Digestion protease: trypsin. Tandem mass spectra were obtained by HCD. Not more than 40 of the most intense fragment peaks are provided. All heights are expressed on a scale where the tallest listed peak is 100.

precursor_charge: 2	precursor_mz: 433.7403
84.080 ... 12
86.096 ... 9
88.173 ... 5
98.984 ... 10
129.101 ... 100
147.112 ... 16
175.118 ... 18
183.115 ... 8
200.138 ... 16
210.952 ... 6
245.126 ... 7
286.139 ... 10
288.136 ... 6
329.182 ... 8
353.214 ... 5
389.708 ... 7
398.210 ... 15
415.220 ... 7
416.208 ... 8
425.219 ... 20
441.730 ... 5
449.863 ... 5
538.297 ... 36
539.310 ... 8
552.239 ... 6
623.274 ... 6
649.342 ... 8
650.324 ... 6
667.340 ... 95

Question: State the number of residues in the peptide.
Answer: The peptide is 7 residues long.

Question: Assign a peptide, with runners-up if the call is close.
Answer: AKEIYSR
Posterior probability: 0.95

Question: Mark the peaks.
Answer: 84.080 immonium K-NH3 | 86.096 immonium L/I | 175.118 y(1)+ | 183.115 b(2)-NH3+ | 200.138 b(2)+ | 245.126 y(2)-NH3+ | 329.182 b(3)+ | 389.708 y(6)-NH3++ | 538.297 y(4)+ | 667.340 y(5)+

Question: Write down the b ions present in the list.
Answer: b2 and b3.

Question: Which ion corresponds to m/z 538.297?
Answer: The peak at m/z 538.297 is y(4)+: the last 4 residues (IYSR), charge 1+.

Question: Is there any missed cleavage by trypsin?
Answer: 1 missed: after K2.